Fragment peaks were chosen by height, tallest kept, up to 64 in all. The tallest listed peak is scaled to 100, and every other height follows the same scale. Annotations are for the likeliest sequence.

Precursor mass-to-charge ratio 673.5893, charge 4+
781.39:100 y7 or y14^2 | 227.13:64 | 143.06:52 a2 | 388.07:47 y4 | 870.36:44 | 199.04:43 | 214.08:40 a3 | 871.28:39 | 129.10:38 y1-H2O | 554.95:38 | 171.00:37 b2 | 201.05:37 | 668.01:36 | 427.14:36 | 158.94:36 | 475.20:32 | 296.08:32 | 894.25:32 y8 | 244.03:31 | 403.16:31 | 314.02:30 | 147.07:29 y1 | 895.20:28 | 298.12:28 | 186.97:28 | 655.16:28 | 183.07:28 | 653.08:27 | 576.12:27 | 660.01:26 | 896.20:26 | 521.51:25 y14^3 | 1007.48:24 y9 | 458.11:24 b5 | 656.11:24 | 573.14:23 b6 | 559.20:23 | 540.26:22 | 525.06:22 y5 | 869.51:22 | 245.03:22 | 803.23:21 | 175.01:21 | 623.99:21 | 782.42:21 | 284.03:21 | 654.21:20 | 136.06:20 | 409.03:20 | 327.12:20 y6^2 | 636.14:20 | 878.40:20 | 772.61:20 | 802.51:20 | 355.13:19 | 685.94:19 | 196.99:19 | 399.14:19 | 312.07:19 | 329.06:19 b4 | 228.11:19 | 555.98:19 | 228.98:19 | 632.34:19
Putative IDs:
#1 AVASEDMPESLPEAEQLLQQHAGIK, probability 99%
PTMs: none
Theoretical neutral mass: 2690.3221 Da
Error: +2.2 ppm
Matched intensity: 29%
Source protein: Spectrin beta chain, erythrocytic (SPTB, P11277)
Protein's organism: Homo sapiens
Observed mass: 2690.328 Da
Order taken from the database: A1-V2, A3-S4, M7-L11, P12-Q16, L18-Q19, A22-I24

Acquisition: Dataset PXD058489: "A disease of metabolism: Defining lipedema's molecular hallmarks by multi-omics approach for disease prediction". Sample: Homo sapiens. Sample details: run type: fraction series; material: subcutaneous adipose tissue; fraction: gel slice 1. The protease here was trypsin. The measurements were made on Orbitrap Fusion Lumos. Fragments were measured at unit resolution, so match them within 0.5 m/z.